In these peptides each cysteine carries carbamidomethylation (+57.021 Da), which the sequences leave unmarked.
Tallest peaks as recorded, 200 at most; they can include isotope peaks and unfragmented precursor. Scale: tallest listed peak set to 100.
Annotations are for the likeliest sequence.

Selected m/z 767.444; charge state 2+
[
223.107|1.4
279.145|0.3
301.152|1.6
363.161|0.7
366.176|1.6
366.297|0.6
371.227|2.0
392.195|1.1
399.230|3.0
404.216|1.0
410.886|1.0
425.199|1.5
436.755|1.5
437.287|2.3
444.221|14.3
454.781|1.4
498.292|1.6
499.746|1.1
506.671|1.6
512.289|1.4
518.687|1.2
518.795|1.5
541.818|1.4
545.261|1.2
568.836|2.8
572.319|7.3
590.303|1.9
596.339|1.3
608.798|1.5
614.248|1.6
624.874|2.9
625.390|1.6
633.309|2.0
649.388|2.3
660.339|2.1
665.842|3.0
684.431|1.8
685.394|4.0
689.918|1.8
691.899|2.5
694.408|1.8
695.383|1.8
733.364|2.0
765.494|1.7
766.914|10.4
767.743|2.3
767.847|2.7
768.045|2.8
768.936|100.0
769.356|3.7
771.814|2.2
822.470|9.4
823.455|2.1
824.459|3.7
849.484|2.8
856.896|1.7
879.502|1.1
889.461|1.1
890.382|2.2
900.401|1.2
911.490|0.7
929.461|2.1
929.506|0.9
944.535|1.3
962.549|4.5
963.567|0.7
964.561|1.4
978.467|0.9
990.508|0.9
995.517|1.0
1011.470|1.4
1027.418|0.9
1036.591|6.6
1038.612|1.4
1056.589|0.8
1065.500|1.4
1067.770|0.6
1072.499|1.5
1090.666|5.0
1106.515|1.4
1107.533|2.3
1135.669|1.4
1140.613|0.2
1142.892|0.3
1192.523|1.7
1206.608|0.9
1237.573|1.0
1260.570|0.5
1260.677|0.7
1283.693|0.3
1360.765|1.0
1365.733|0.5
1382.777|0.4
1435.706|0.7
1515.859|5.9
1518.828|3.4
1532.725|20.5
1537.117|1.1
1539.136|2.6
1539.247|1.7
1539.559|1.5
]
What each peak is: a4 371.23 | b4 399.23 | y4 444.22 | b5 498.29 | y8^2 518.80 | y5 572.32 | y10^2 624.87 | y6 685.39 | b6-18 694.41 | y7 822.47 | b7 849.48 | b8 962.55 | y8 1036.59 | b9 1090.67 | y9 1135.67 | y11-17 1360.77
Best candidate: VGELVK(+86.04)HLKPGDR
Certainty: 0.90
Modifications: hydroxyisobutyrylation on K6; Chemical formula: C68H116N20O20; Calculated monoisotopic mass: 1532.8675 Da; Bond coverage: 7 of 12; Protein match: Sorbitol dehydrogenase (Sord, Q64442); Species: Mus musculus

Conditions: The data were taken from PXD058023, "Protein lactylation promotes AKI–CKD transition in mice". Taxonomy: Mus musculus. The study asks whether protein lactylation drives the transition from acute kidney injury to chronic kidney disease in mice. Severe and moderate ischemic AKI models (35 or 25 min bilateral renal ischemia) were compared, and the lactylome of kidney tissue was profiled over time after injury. Experimental condition: material: kidney. enzyme=trypsin. The instrument used was timsTOF Pro. The peak lists were processed by MaxQuant, which moves fragments of known charge to their 1+ m/z.